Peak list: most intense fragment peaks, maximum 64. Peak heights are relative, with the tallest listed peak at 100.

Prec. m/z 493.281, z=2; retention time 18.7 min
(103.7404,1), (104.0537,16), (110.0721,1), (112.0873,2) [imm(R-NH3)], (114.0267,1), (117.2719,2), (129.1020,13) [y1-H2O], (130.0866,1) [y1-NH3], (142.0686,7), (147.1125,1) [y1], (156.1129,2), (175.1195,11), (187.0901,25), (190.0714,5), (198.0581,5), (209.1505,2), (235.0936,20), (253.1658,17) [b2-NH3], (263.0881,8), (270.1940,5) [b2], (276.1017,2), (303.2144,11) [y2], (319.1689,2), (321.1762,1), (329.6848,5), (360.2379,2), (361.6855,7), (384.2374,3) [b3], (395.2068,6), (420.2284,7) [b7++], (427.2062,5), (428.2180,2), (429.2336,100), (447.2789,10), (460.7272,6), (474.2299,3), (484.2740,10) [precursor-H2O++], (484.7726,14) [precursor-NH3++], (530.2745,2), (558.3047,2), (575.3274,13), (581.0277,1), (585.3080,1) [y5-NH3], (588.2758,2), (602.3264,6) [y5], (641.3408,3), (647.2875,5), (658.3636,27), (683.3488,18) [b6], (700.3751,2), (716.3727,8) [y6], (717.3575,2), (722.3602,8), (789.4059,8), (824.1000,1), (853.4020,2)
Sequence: LRNPSDRK (fairly high)
Calculated monoisotopic mass: 984.5465 Da | Cleavages seen: 4 of 7

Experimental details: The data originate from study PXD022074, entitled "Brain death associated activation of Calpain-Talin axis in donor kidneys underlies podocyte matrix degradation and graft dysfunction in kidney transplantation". Material from Homo sapiens was analysed. Proteins were subjected to digestion with trypsin. Source instrument: Q Exactive HF.